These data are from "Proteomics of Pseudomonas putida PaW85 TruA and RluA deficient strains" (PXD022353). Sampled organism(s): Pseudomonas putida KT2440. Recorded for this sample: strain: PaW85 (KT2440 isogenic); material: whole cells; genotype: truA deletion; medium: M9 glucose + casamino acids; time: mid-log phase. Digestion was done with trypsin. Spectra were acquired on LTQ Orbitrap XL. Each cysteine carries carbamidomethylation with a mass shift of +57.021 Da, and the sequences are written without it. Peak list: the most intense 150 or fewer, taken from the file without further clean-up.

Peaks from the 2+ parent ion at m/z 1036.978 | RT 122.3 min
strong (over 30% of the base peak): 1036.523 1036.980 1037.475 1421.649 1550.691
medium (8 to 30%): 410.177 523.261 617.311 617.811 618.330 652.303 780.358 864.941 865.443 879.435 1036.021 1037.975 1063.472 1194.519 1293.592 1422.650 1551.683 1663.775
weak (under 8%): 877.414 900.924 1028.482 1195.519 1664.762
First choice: ANSHLEGAVMGEGSDAGPFAR (possible, 45%); alternatively ANSHIEGAVMGEGSDAGPFAR (possible, 45%)
The sequence fits with Ile and with Leu.
Fragment matches (first sequence): prec++ 1036.980 | prec++ isotope 1037.475 | y15 1421.649 | y16 1550.691 | y12 1194.519 | prec++ 2nd isotope 1037.975 | y6 618.330 | y11 1063.472 | b5 523.261 | y13 1293.592 | b4 410.177 | y17 1663.775 | b6 652.303 | y16 isotope 1551.683 | b9 879.435 | y15 isotope 1422.650 | b8 780.358 | y12 isotope 1195.519 | y9 877.414 | y18++ 900.924